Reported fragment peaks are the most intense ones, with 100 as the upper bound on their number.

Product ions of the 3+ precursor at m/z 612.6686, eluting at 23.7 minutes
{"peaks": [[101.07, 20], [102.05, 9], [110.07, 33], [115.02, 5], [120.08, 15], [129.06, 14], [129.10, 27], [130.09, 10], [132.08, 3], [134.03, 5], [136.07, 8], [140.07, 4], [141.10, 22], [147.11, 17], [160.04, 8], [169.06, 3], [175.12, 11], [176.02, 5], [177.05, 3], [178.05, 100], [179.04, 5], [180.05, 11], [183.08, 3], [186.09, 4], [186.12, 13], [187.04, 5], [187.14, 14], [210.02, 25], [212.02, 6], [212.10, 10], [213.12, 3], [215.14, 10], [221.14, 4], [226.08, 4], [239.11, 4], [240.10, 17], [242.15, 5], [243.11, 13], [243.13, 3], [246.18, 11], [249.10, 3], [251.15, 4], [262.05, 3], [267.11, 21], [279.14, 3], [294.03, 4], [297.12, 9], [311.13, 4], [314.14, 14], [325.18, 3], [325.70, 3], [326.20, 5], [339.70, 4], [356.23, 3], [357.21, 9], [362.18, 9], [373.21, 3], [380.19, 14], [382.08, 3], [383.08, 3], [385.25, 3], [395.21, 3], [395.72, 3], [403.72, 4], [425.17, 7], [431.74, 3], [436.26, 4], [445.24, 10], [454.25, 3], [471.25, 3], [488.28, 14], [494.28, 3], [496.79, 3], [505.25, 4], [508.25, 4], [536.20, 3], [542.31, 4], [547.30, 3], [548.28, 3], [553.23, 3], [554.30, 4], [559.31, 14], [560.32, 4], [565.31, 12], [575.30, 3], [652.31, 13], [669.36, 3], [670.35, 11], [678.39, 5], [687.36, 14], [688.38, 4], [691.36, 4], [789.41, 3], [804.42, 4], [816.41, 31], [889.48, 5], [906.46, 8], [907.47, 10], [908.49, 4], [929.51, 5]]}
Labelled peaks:
147.11: y1
246.18: y2
488.28: y4
559.31: y5
687.36: y6
816.41: y7
929.51: y8
186.12: b1
436.26: b3
565.31: b4
678.39: b5
339.70: b5^2
403.72: b6^2
454.25: b7^2
129.10: y1-H2O
130.09: y1-NH3
356.23: y3-H2O
357.21: y3-NH3
471.25: y4-NH3
670.35: y6-NH3
141.10: b2-H2O^2
547.30: b4-H2O
548.28: b4-NH3
789.41: b6-NH3
395.21: b6-NH3^2
889.48: b7-H2O
445.24: b7-H2O^2
314.14: internal QAN
508.25: internal HEIQ
101.07: immonium Q
102.05: immonium E
110.07: immonium H
395.72: b6-NH3^2 isotope
Candidate sequences: {"[Carbamidomethyl]-KIHEIQTIEQANQVK": 0.70, "K[Carbamidomethyl]IHEIQTIEQANQVK": 0.15, "KIH[Carbamidomethyl]EIQTIEQANQVK": 0.05}
Source protein: Large ribosomal subunit protein bL9 (rplI, Q9X8U5) | Residues: 55-69

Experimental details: This one is from Streptomyces coelicolor A3(2). Peptides were generated by digestion with trypsin. The peptide ions were fragmented by HCD; the mass spectrometer was Q Exactive.